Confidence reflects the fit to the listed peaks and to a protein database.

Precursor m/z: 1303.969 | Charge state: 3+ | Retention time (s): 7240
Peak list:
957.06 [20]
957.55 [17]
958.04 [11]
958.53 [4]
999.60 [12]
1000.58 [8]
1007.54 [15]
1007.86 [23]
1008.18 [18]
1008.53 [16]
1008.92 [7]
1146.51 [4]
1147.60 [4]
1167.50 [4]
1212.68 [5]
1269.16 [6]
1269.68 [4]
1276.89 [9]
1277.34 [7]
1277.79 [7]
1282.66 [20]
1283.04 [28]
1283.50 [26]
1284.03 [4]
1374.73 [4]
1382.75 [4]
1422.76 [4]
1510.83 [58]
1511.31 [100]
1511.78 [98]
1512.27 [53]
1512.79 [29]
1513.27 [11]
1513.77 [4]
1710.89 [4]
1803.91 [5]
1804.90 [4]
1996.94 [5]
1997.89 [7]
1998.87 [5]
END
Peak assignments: none
Possible identities: none found
Precursor neutral mass: 3908.885 Da

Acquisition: Species of origin: Mus musculus. Experimental condition: strain: Ht22; material: cells; extract: PI3K p85 immunoprecipitate; mixed channels: astrocyte conditioned media x3, cell-free media x3, blocking-peptide negative control. enzyme=trypsin. The mass spectrometer used was Orbitrap Fusion, with CID as the fragmentation method. Fragment masses are of low resolution, good to about 0.5 m/z.